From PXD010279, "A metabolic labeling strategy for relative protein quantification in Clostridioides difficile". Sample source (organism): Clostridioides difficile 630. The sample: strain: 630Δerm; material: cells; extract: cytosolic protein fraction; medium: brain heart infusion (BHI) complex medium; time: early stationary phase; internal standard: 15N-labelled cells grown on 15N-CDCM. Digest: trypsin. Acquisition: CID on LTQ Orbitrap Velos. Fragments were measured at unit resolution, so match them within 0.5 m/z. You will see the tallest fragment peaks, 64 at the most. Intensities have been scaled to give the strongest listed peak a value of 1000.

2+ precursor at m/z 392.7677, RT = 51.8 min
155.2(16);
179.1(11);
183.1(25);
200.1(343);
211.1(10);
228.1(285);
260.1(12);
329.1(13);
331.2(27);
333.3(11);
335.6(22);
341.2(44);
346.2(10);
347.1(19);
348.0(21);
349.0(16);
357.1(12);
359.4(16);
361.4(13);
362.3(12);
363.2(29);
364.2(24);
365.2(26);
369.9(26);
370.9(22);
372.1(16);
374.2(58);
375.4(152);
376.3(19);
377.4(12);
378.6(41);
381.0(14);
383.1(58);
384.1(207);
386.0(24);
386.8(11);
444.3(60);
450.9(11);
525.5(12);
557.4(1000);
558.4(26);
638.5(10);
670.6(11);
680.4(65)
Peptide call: NILLALK (99%)
Mods: none | Chemical formula: C37H69N9O9 | Theoretical neutral mass: 783.5218 Da | Bond coverage: 3 of 6 | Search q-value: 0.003
Ions assigned:
a(2) 200.1
b(2) 228.1
y(3) 331.2
b(3) 341.2
prec-H2O++ 384.1
y(4) 444.3
y(5) 557.4
y(5) 13C 558.4